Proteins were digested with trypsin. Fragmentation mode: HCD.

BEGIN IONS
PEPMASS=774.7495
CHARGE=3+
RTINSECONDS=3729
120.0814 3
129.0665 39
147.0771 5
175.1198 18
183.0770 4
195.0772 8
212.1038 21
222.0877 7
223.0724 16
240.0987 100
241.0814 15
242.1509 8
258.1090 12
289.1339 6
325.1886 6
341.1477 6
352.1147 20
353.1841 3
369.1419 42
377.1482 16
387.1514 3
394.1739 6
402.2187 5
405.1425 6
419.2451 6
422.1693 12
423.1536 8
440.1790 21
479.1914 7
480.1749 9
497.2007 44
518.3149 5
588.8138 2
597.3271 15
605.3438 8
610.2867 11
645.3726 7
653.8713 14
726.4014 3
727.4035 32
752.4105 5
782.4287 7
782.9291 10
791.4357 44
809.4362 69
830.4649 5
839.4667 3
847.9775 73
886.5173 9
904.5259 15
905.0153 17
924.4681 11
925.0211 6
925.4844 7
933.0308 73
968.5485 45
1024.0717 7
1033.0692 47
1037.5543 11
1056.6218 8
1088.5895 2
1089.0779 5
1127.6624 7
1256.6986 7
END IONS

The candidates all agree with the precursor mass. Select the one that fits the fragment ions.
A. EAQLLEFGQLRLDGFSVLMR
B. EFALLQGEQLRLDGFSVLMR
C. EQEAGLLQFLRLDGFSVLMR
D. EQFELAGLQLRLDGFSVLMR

C fits best.

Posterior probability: 0.99
Matched peaks: 120.08 = immonium F, 129.07 = int. AG, 175.12 = y1, 240.10 = b2-H2O, 241.08 = b2-NH3, 242.15 = int. LQ, 258.11 = b2, 289.13 = y2-NH3, 369.14 = b3-H2O, 387.15 = b3, 402.22 = y3-NH3, 419.25 = y3, 440.18 = b4-H2O, 497.20 = b5-H2O, 518.31 = y4, 588.81 = y10-NH3++, 597.33 = y10++, 605.34 = y5, 610.29 = b6-H2O, 653.87 = y11++, 727.40 = y12++, 752.41 = y6, 782.43 = y13-H2O++, 782.93 = y13-NH3++, 791.44 = y13++, 809.44 = y7, 839.47 = y14-NH3++, 847.98 = y14++, 904.53 = y15++, 924.47 = y8, 933.03 = y16++, 968.55 = y17++, 1024.07 = y18-H2O++, 1033.07 = y18++, 1037.55 = y9, 1088.59 = y19-NH3++